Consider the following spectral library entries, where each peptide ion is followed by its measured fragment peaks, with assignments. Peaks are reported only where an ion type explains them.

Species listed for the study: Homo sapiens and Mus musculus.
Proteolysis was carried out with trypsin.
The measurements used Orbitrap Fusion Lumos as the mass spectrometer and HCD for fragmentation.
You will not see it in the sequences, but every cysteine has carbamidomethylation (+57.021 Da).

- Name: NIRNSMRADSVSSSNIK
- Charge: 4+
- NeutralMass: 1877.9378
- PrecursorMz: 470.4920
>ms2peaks
147.076:2 [SS-CO internal] 147.113:5 [y1] 175.071:3 [SS internal] 200.139:6 [a2] 202.082:3 [NS internal]
260.197:4 [y2] 274.656:2 [y5^2+] 309.167:2 [y6-H2O^2+] 318.172:3 [y6^2+] 374.240:3 [y3]
376.147:5 [SSSN internal] 436.730:2 [b7^2+] 461.273:14 [y4] 520.758:3 [b9-H2O^2+] 521.250:8 [b9-NH3^2+]
529.762:76 [b9^2+] 548.305:23 [y5] 551.276:5 [y15^3+] 564.273:26 [b10-H2O^2+] 573.278:100 [b10^2+]
588.974:2 [y16^3+] 613.807:2 [b11-H2O^2+] 614.303:2 [b11-NH3^2+] 617.325:3 [y6-H2O] 622.812:18 [b11^2+]
635.337:50 [y6] 657.324:5 [b12-H2O^2+] 666.328:3 [b12^2+]
P(correct): 0.99

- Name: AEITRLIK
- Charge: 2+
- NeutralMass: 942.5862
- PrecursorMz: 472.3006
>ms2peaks
147.113:34 [y1] 173.092:45 [a2] 201.087:39 [b2] 215.139:4 [IT internal] 260.197:7 [y2]
286.165:6 [b5^2+] 342.706:5 [b6^2+] 371.240:4 [ITR internal] 372.261:28 [y6^2+] 427.777:10 [y7-H2O^2+]
436.783:19 [y7^2+] 463.296:4 [prec-H2O^2+] 484.325:5 [ITRL internal] 529.383:7 [y4] 571.320:22 [b5]
612.420:5 [y5-H2O] 613.405:5 [y5-NH3] 630.430:55 [y5] 656.410:8 [a6] 684.404:36 [b6]
725.504:5 [y6-H2O] 726.490:5 [y6-NH3] 743.514:100 [y6] 769.493:19 [a7] 797.488:42 [b7]
854.545:4 [y7-H2O] 872.556:16 [y7]
P(correct): 0.99

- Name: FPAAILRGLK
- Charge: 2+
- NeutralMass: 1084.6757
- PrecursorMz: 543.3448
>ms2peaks
141.102:2 [PA-CO internal] 147.113:4 [y1] 169.097:4 [PA internal] 217.134:14 [a2] 240.134:4 [PAA internal]
245.129:10 [b2] 316.166:6 [b3] 317.219:2 [y3] 353.219:2 [PAAI internal] 359.208:3 [a4]
385.766:2 [y7^2+] 387.203:5 [b4] 421.285:7 [y8^2+] 456.295:4 [y4-NH3] 461.299:2 [y9-NH3^2+]
469.811:100 [y9^2+] 472.292:2 [a5] 473.319:3 [y4] 500.287:2 [b5] 534.340:4 [prec-H2O^2+]
534.833:3 [prec-NH3^2+] 586.404:12 [y5] 699.487:15 [y6] 769.471:1 [b7] 770.524:25 [y7]
824.536:2 [y8-NH3] 841.560:51 [y8] 911.581:2 [a9] 938.613:11 [y9] 939.579:6 [b9]
P(correct): 0.99

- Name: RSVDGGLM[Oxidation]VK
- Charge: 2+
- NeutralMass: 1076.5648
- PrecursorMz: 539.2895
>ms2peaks
147.113:17 [y1] 246.181:7 [y2] 416.703:4 [b8^2+] 458.236:12 [b4] 507.291:100 [prec-CH4SO^2+]
530.285:4 [prec-H2O^2+] 530.778:6 [prec-NH3^2+] 556.345:3 [y6-CH4SO] 572.279:5 [b6] 620.344:6 [y6]
685.364:15 [b7] 768.400:6 [b8-CH4SO] 832.398:14 [b8] 867.467:5 [b9-CH4SO] 903.468:4 [y9-H2O]
931.467:7 [b9]
P(correct): 0.99

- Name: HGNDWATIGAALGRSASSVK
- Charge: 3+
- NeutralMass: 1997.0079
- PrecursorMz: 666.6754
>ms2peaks
147.113:80 [y1] 195.088:100 [b2] 246.182:23 [y2] 291.120:15 [b3-H2O] 309.131:17 [b3]
391.665:15 [b7^2+] 424.158:61 [b4] 476.718:24 [b9^2+] 477.220:24 [b9^2+ isotope] 552.313:16 [y12^2+]
552.814:20 [y12^2+ isotope] 610.237:26 [b5] 659.378:20 [y14^2+] 659.881:27 [y14^2+ isotope] 660.675:24 [prec-H2O^3+]
681.274:42 [b6] 694.897:24 [y15^2+] 695.398:40 [y15^2+ isotope] 764.311:38 [b7-H2O] 782.322:47 [b7]
787.937:27 [y16^2+] 791.437:41 [y8] 867.919:23 [b18-H2O^2+] 876.925:35 [b18^2+] 904.521:29 [y9]
917.453:19 [b19-H2O^2+] 926.457:23 [b19^2+] 930.982:59 [y19^2+] 952.426:14 [b9] 953.429:17 [b9 isotope]
975.554:35 [y10] 1046.595:17 [y11] 1047.598:20 [y11 isotope] 1094.501:17 [b11] 1095.503:18 [b11 isotope]
1103.616:84 [y12] 1216.699:15 [y13] 1217.701:16 [y13 isotope]
P(correct): 0.99